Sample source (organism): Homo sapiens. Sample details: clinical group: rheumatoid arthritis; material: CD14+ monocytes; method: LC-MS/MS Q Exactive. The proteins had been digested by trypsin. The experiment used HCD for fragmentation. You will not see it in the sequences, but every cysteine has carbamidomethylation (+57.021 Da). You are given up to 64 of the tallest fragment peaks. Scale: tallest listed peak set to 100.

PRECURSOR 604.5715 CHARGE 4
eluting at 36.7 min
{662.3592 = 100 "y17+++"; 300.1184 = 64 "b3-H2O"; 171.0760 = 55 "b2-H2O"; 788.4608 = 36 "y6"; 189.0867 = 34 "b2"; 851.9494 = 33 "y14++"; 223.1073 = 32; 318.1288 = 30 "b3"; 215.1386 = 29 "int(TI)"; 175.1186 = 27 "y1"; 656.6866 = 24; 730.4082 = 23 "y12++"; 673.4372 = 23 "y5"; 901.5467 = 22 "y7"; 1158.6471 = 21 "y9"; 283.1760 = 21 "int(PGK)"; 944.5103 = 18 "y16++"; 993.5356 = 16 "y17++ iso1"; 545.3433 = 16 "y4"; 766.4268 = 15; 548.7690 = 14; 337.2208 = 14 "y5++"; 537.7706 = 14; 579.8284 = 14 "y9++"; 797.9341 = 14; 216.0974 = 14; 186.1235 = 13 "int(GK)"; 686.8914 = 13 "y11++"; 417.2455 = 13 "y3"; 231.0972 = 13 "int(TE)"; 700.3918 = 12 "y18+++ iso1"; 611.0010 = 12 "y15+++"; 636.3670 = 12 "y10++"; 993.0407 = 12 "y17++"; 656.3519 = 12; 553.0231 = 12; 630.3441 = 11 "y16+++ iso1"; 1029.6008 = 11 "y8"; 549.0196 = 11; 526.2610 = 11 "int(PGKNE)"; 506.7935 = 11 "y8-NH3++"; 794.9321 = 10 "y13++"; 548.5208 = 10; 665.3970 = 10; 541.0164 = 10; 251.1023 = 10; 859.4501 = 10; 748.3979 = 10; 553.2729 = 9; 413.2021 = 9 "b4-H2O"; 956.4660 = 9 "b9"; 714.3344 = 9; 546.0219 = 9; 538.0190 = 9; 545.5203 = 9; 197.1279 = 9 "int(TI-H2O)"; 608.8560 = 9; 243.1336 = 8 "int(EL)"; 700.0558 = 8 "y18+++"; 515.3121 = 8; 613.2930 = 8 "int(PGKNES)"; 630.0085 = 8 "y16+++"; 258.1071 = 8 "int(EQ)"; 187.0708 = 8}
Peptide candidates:
1) STELPGKNESTIEQIDKKLER, 0.99
Modifications: none | Monoisotopic mass: 2414.2653 Da | Precursor mass error: -3.5 ppm | Share of listed intensity explained: 74% | Observed mass: 2414.257 Da | Residues whose order the peaks leave open: S1-T2, L19-E20